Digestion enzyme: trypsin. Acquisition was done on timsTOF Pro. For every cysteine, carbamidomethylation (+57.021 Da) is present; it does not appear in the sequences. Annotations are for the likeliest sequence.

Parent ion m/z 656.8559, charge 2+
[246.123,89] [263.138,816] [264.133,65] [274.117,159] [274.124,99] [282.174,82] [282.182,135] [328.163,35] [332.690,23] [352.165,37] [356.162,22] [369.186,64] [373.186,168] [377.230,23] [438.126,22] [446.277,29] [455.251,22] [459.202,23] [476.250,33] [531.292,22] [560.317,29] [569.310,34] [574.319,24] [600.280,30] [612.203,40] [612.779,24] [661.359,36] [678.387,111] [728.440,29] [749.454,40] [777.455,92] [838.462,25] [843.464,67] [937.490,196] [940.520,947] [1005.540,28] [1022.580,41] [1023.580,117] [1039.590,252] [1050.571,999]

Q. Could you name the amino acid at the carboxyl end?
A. F, phenylalanine.

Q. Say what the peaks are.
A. 1050.571 = b9, 940.520 = y8, 263.138 = y2, 1039.590 = y9, 937.490 = b8, 373.186 = b3, 678.387 = int PDRPVI, 274.124 = b2, 246.123 = a2, 843.464 = y7, 369.186 = int PDR, 1022.580 = y9-17, 728.440 = y6, 574.319 = b10^2

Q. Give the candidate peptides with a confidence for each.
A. LCVPDRPVIPF
Match confidence: 0.99

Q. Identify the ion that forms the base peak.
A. The annotation at m/z 1050.571 is b9, which stands for the first 9 residues (LCVPDRPVI), charge 1+.

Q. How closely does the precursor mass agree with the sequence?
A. By calculation the m/z is 656.8577, which means an error of -2.8 ppm.

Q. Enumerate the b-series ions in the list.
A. b2, b3, b8, b9 and b10.